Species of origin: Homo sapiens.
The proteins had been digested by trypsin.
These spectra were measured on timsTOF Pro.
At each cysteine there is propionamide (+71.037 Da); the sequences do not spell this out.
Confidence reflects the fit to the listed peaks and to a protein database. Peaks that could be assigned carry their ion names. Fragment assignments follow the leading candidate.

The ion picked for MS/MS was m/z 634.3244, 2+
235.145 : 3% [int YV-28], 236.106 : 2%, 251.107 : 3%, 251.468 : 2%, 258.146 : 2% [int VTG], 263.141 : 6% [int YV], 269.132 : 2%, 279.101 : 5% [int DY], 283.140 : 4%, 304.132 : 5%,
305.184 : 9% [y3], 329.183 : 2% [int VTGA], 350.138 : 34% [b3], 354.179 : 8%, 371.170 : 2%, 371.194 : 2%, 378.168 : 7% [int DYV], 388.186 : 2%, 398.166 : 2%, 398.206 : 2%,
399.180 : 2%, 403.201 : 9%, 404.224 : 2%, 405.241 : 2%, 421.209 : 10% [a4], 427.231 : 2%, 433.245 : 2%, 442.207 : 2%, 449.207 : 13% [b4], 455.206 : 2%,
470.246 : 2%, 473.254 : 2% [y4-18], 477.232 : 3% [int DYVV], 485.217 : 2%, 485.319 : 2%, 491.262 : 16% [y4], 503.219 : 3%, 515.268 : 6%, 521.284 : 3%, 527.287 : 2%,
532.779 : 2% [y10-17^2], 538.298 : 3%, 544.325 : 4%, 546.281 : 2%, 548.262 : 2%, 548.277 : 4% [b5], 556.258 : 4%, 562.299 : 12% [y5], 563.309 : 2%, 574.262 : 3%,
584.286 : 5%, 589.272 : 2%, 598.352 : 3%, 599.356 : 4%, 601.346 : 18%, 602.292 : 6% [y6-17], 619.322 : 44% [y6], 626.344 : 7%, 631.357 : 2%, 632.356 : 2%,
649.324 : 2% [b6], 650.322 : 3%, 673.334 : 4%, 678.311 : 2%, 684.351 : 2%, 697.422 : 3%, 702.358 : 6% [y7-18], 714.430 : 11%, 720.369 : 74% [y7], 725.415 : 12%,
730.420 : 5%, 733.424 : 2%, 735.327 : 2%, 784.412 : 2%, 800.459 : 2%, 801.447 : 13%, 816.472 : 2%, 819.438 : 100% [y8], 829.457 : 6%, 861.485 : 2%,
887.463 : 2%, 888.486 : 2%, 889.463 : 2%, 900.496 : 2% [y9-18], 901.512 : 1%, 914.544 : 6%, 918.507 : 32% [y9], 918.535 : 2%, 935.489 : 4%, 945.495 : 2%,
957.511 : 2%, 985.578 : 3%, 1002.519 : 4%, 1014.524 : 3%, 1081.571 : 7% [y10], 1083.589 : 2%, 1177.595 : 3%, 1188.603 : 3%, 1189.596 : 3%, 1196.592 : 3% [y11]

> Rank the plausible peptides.
1. ADYVVTGAWSAK - 99%